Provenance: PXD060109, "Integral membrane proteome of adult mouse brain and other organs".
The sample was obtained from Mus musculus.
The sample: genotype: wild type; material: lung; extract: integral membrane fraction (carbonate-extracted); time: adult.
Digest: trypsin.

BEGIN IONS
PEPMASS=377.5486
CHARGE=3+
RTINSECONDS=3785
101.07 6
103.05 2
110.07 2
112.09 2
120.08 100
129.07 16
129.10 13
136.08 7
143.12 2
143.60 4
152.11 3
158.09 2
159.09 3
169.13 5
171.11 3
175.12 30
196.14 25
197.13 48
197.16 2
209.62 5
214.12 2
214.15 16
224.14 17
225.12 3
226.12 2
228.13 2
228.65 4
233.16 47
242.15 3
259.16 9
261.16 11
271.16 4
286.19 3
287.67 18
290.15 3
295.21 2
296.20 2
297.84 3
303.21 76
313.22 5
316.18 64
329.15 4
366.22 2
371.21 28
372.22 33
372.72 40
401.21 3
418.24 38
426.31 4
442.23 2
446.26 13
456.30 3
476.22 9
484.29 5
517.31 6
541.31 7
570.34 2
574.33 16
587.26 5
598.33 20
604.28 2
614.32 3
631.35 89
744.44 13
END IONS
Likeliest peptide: no peptide assigned
Measured neutral mass: 1129.624 Da
A peptide near this m/z would explain some peaks: QIFLGGVDKR (3+, m/z 378.22): y1 (175.12), b2 (242.15), y2 (303.21), y3 (418.24), y4 (517.31), y5 (574.33), y6 (631.35), y7 (744.44)